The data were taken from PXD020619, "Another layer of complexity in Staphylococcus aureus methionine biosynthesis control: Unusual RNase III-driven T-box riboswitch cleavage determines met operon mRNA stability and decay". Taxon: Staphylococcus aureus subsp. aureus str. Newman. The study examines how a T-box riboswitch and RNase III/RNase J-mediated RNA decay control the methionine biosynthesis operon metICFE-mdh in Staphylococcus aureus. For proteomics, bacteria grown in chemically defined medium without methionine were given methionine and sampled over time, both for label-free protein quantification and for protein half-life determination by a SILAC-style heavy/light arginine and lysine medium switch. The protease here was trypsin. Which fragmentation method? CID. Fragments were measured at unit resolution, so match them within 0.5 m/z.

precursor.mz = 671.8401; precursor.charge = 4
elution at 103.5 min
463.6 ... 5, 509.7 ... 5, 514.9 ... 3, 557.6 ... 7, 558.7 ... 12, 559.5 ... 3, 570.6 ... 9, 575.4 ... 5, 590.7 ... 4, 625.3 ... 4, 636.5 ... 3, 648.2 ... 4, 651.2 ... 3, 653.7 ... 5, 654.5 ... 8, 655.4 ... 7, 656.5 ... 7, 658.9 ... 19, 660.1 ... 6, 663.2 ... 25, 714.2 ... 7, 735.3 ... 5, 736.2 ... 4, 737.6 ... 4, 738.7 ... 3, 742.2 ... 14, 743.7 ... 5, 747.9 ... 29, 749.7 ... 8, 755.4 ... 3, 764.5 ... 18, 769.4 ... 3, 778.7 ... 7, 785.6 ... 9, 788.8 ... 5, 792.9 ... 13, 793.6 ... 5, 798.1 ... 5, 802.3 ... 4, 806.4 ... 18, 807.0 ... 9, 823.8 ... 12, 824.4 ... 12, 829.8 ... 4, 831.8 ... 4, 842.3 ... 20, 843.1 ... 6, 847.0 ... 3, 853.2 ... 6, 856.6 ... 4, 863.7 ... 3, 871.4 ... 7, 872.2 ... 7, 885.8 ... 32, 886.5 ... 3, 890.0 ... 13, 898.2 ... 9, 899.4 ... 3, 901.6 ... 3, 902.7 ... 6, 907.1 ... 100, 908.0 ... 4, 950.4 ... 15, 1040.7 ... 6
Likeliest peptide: QSDITKIESANENDVDFYNLLKK (confidence 0.99)
Modifications: none | Molecular formula: C117H186N30O42 | Theoretical neutral mass: 2683.3341 Da | Bonds covered: 10 of 22 | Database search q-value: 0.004 | Residues the ladder does not order: Q1-S2, T5-I7, N11-E12, N13-D14, D16-K23
Labelled peaks: 570.6 y9^2 | 658.9 b12^2 | 747.9 y19^3 | 764.5 b14-18^2 | 785.6 y20^3 | 806.4 y13^2 | 823.8 y21^3 | 842.3 y14^2 | 885.8 y15^2 | 950.4 y16^2 | 1040.7 y8